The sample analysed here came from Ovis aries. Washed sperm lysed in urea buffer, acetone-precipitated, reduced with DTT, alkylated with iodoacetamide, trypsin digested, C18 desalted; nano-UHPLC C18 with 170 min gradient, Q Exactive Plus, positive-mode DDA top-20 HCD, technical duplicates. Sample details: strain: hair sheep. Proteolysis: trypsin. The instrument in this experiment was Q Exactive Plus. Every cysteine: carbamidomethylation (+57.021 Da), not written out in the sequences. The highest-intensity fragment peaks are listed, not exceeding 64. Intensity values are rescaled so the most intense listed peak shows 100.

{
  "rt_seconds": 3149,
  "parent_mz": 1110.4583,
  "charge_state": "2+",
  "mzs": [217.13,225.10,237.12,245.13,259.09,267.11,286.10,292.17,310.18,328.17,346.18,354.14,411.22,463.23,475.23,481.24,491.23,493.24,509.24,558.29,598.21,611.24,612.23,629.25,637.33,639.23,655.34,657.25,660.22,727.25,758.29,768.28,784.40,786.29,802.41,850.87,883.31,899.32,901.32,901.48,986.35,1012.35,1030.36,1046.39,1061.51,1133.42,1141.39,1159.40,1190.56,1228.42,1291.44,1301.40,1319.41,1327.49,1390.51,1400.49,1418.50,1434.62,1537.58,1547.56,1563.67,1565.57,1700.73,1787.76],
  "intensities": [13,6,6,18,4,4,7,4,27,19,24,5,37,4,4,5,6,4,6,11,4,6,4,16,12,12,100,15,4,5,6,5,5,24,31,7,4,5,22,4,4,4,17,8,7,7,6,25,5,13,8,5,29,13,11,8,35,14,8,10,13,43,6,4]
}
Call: SSEESHEDEECVFPFTYK
Chance of being right: 0.99
Not ruled out: nothing close
PTMs: only the fixed ones | Molecular formula: C96H134N22O37S | Theoretical neutral mass: 2218.9001 Da | Precursor error: +0.9 ppm | Intensity explained: 83% | Cleavages seen: 13 of 17 | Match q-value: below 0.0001 | Protein match: Binder of sperm 1 (rsvp14, B7VBV2) | Observed mass: 2218.902 Da | Residues whose order the peaks leave open: S1-E4, Y17-K18
Matched peaks:
m/z 310.18: y2
m/z 411.22: y3
m/z 558.29: y4
m/z 655.34: y5
m/z 802.41: y6
m/z 901.48: y7
m/z 1061.51: y8
m/z 1190.56: y9
m/z 1434.62: y11
m/z 1563.67: y12
m/z 1700.73: y13
m/z 850.87: y13^2
m/z 1787.76: y14
m/z 657.25: b6
m/z 786.29: b7
m/z 901.32: b8
m/z 1030.36: b9
m/z 1159.40: b10
m/z 660.22: b11^2
m/z 1418.50: b12
m/z 1565.57: b13
m/z 292.17: y2-H2O
m/z 637.33: y5-H2O
m/z 784.40: y6-H2O
m/z 286.10: b3-H2O
m/z 639.23: b6-H2O
m/z 768.28: b7-H2O
m/z 883.31: b8-H2O
m/z 1012.35: b9-H2O
m/z 1141.39: b10-H2O
m/z 1400.49: b12-H2O
m/z 1547.56: b13-H2O
m/z 629.25: a6
m/z 758.29: a7
m/z 1390.51: a12
m/z 1537.58: a13
m/z 217.13: internal-FP-CO
m/z 225.10: internal-SH
m/z 245.13: internal-FP
m/z 259.09: internal-EE
m/z 267.11: internal-HE
m/z 328.17: internal-PFT-H2O
m/z 346.18: internal-PFT
m/z 354.14: internal-ESH
m/z 493.24: internal-FPFT
m/z 509.24: internal-PFTY